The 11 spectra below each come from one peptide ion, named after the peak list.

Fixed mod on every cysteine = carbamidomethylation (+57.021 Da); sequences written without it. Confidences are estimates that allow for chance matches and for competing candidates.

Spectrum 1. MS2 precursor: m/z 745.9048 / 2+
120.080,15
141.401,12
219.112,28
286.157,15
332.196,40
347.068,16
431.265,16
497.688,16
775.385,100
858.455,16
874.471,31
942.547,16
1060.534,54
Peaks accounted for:
y7 775.385
y8 +V 874.471
y9 +W 1060.534
b2 +AF 219.112
b3 +L 332.196
b4 +V 431.265
F immonium 120.080
Plausible peptides:
1. AFLVWVPSDTSIR 0.90

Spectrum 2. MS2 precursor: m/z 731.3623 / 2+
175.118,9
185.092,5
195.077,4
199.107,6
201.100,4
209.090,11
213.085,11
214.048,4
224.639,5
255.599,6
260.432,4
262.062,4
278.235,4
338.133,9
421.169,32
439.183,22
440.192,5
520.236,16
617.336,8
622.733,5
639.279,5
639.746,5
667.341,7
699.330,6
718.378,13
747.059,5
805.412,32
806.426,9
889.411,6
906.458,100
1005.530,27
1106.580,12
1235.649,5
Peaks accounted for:
y1 +R 175.118
y5 617.336
y6 +T 718.378
y7 +S 805.412
y8 +T 906.458
y9 +V 1005.530
y10 +T 1106.580
b2-18 209.090
b3-18 338.133
b4-18 439.183
a2 199.107
Plausible peptides:
1. EPETVTSTNQTVR 0.99

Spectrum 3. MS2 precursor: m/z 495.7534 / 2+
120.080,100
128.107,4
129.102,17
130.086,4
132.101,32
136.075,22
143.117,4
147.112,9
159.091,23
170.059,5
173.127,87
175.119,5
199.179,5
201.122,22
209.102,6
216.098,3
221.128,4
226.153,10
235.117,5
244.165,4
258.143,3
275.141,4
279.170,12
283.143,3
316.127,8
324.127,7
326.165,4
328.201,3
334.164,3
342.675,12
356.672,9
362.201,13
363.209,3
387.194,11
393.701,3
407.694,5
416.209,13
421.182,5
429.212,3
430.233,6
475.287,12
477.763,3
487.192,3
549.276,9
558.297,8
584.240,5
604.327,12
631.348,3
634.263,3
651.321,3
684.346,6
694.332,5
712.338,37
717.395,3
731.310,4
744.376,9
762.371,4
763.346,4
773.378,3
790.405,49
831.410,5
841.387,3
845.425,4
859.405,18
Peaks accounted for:
y1 +L 132.101
y2 +F 279.170
b2 +KP 226.153
b3 +H 363.209
b5 +AD 549.276
b5(2+) 275.141
b6 +Y 712.338
b6(2+) 356.672
b7 +F 859.405
b6-18 694.332
b7-18 841.387
a6 684.346
a7 831.410
int. HAD 324.127
int. PHAD 421.182
int. HADY 487.192
int. PHADY 584.240
int. PHADYF 731.310
F immonium 120.080
Y immonium 136.075
Plausible peptides:
1. KPHADYFL 0.95

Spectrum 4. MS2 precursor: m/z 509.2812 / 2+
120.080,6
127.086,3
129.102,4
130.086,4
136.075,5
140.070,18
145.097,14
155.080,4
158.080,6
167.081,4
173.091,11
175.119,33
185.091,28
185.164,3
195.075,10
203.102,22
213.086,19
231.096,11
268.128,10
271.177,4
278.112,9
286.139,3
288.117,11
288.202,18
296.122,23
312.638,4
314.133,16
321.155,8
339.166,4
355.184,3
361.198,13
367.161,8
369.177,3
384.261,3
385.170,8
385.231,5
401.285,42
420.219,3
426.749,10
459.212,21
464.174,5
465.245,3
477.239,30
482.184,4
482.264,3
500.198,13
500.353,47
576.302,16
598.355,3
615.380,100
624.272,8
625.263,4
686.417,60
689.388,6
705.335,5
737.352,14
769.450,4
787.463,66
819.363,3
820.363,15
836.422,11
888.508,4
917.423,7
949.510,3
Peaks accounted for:
y1 +R 175.119
y2 +I 288.202
y3 +L 401.285
y4 +V 500.353
y5 +D 615.380
y6 +A 686.417
y7 +T 787.463
y8 +T 888.508
b2 +ET 231.096
y2-17 271.177
y3-17 384.261
y5-17 598.355
y7-18 769.450
y7-18(2+) 385.231
b2-18 213.086
b3-18 314.133
b4-18 385.170
b5-18 500.198
a2 203.102
int. TA-28 145.097
int. TA-18 155.080
int. TA 173.091
int. ADV 286.139
int. TAD 288.117
Plausible peptides:
1. ETTADVLIR 0.99

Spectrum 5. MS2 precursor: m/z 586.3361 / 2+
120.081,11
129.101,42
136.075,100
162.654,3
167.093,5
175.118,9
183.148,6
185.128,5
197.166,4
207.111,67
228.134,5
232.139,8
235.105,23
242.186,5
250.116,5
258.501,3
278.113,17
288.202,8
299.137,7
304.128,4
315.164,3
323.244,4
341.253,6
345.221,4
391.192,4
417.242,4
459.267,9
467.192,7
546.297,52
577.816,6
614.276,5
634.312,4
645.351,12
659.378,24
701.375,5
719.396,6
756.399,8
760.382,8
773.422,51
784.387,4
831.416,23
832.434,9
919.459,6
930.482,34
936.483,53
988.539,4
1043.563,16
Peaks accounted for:
y1 +R 175.118
y2 +L 288.202
y3 +E 417.242
y5 +LD 645.351
y6 +D 760.382
y7 +A 831.416
y8 +V 930.482
y9 +L 1043.563
b2 +KL 242.186
b3 +V 341.253
b3-18 323.244
p-17(2+) 577.816
Plausible peptides:
1. KLVADLDELR 0.99

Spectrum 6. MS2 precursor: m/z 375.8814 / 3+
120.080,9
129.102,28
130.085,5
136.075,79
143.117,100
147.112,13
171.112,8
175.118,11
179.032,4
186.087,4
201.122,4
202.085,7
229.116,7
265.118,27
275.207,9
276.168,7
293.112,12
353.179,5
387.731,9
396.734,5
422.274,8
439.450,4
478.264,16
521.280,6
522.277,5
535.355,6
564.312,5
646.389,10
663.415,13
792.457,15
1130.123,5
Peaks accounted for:
y1 +K 147.112
y2 +K 275.207
y3 +F 422.274
y4 +L 535.355
y5 +Q 663.415
y6 +E 792.457
y6(2+) 396.734
y7(2+) +Y 478.264
b2 +GI 171.112
y1-18 129.102
y1-17 130.085
y5-17 646.389
y6-18(2+) 387.731
a2 143.117
int. YE-28 265.118
int. FK 276.168
int. YE 293.112
F immonium 120.080
Y immonium 136.075
Plausible peptides:
1. GIYEQLFKK 0.99

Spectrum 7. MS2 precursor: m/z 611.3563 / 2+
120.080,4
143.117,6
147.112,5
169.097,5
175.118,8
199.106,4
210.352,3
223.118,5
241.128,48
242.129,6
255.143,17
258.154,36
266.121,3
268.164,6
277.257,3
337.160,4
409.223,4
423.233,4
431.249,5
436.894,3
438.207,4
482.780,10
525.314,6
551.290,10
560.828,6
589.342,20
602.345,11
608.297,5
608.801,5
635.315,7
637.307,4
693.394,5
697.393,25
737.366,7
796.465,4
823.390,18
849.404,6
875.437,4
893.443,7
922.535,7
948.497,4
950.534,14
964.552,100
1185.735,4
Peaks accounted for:
y1 +R 175.118
y7 697.393
y8 +V 796.465
y10 +PA 964.552
y10(2+) 482.780
y11(2+) +R 560.828
b2 +TR 258.154
b5 +PAV 525.314
b7 +PA 693.394
b10 +VSA 950.534
y2-17 255.143
b2-17 241.128
b4-17 409.223
b9-18(2+) 431.249
a10 922.535
p-18(2+) 602.345
int. PA 169.097
int. PAV 268.164
b2-17 M+1 242.129
Plausible peptides:
1. TRPAVPAVSAPR 0.99

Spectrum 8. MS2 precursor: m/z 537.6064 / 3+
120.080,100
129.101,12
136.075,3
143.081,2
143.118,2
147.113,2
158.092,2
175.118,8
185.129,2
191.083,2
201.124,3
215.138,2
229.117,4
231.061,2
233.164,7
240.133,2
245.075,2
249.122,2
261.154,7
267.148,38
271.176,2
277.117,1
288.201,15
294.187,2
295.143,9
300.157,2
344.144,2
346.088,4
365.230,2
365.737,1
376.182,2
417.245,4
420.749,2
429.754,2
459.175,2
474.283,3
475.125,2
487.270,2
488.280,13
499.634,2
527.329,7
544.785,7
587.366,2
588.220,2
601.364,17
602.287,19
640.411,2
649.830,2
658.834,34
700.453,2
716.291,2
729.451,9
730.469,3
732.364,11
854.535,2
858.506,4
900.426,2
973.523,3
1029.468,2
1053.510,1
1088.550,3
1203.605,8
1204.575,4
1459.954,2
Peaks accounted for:
y1 +R 175.118
y2 +I 288.201
y3 +E 417.245
y4 +A 488.280
y5 +L 601.364
y6 +K 729.451
y6(2+) 365.230
y7 +E 858.506
y7(2+) 429.754
y8 +D 973.523
y8(2+) 487.270
y9 +D 1088.550
y9(2+) 544.785
y10(2+) +D 602.287
y11(2+) +L 658.834
y12(2+) +F 732.364
b2 +FF 295.143
y1-17 158.092
y2-17 271.176
y7-18(2+) 420.749
y11-18(2+) 649.830
a2 267.148
int. LA 185.129
int. LD-28 201.124
int. LD 229.117
int. DD 231.061
int. DE 245.075
int. LDD 344.144
int. DDD 346.088
int. FLD 376.182
int. DDDE 475.125
F immonium 120.080
Plausible peptides:
1. FFLDDDEKLAEIR 0.99

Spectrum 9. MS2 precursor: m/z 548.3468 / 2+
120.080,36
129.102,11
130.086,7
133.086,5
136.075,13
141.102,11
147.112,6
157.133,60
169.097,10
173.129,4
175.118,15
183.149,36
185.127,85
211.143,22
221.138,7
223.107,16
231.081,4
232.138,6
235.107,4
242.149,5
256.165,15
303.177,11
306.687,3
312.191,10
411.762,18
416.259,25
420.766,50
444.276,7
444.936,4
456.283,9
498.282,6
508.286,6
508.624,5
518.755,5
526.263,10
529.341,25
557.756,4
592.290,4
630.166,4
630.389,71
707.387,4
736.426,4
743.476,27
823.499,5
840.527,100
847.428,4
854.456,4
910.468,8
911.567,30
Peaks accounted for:
y1 +R 175.118
y2 +G 232.138
y3 +A 303.177
y4 +L 416.259
y5 +I 529.341
y6 +T 630.389
y7 +L 743.476
y8 +P 840.527
y8(2+) 420.766
y9 +A 911.567
y9(2+) 456.283
b2 +AL 185.127
b3 +A 256.165
y8-17 823.499
y8-18(2+) 411.762
a2 157.133
int. AP-28 141.102
int. AP 169.097
int. PL-28 183.149
int. PL 211.143
int. LAG 242.149
int. PLT 312.191
Plausible peptides:
1. ALAPLTILAGR 0.99

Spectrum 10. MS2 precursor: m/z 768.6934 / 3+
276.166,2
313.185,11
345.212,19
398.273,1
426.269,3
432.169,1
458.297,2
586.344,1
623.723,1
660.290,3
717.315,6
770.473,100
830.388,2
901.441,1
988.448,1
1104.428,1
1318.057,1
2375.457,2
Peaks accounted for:
y2 +TR 276.166
y6 660.290
y7 +G 717.315
y8 +L 830.388
y9 +A 901.441
y10 +S 988.448
b4 432.169
Plausible peptides:
1. DTNTPSPFVEDLSALGGPDDTR 0.90

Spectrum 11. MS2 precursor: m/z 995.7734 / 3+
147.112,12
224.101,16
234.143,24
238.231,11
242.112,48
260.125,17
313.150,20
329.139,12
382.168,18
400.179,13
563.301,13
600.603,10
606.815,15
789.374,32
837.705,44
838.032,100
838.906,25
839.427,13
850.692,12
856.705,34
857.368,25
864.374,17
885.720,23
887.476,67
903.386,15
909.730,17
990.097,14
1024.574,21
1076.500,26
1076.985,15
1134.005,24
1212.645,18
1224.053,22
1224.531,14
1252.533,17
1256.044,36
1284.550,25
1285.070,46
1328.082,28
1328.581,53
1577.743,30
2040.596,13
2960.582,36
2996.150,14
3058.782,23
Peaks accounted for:
y1 +K 147.112
y2 +S 234.143
y5 +SEI 563.301
y8 +PNI 887.476
y11(2+) +STH 606.815
y14 +SYD 1577.743
y14(2+) 789.374
y15(2+) +V 838.906
y19(2+) 1076.500
y20(2+) +D 1134.005
y22(2+) +PM[Oxidation] 1256.044
y23(2+) +G 1284.550
y24(2+) +S 1328.082
b3 +AST 260.125
y22-64(2+) 1224.053
b3-18 242.112
b4-18 313.150
b5-18 400.179
p-17(3+) 990.097
y24(2+) M+1 1328.581
Plausible peptides:
1. ASTASGPM[Oxidation]DCTDVVSYDSTHPNISEISK 0.90

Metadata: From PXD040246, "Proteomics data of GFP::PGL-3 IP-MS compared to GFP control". The sample material stems from Caenorhabditis elegans. The sample: material: embryos; treatment: heat stress (26 °C); extract: GFP-Trap immunoprecipitation. The protease here was trypsin. For these measurements the instrument was Orbitrap Exploris 480 and fragmentation was done by HCD.